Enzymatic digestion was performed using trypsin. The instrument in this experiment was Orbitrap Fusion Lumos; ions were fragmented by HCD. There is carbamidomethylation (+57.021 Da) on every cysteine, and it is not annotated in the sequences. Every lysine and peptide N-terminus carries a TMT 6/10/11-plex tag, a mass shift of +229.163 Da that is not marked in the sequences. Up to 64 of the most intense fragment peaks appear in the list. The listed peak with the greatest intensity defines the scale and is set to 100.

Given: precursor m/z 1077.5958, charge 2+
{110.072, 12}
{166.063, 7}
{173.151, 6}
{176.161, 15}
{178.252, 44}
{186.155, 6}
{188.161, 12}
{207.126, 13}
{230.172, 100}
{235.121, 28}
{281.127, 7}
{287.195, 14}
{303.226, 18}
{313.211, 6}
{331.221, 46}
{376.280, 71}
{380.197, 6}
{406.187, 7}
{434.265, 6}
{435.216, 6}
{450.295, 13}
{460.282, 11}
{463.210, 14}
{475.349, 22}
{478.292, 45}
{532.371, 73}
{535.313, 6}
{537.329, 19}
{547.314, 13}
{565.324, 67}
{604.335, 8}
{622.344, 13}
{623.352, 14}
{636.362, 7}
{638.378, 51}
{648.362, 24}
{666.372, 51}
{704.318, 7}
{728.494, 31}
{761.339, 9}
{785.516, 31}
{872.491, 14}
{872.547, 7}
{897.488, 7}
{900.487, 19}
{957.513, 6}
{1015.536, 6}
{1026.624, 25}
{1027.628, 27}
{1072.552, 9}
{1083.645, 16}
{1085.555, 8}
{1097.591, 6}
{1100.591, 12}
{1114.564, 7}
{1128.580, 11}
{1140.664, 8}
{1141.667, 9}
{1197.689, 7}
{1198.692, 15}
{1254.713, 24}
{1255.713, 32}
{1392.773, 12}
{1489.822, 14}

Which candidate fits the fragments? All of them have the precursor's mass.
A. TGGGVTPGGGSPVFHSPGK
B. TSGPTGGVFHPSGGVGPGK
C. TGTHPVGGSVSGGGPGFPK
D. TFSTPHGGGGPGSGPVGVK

Answer: D
A count of matched b and y ions gives 2 for A, 2 for B, 2 for C and 18 for D.

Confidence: confident
Explained peaks:
110.07 → imm. H
207.13 → PH-CO internal
230.17 → cleaved tag
235.12 → PH internal
303.23 → a1+
331.22 → b1+
376.28 → y1+
406.19 → PHGGG internal
450.30 → a2+
460.28 → b2-H2O+
463.21 → PHGGGG internal
475.35 → y2+
478.29 → b2+
532.37 → y3+
537.33 → a3+
547.31 → b3-H2O+
565.32 → b3+
638.38 → a4+
648.36 → b4-H2O+
666.37 → b4+
728.49 → y5+
785.52 → y6+
872.49 → a6+
872.55 → y7+
900.49 → b6+
957.51 → b7+
1026.62 → y9+
1027.63 → y9+ isotope
1083.65 → y10+
1128.58 → b10+
1140.66 → y11+
1141.67 → y11+ isotope
1197.69 → y12+
1254.71 → y13+
1255.71 → y13+ isotope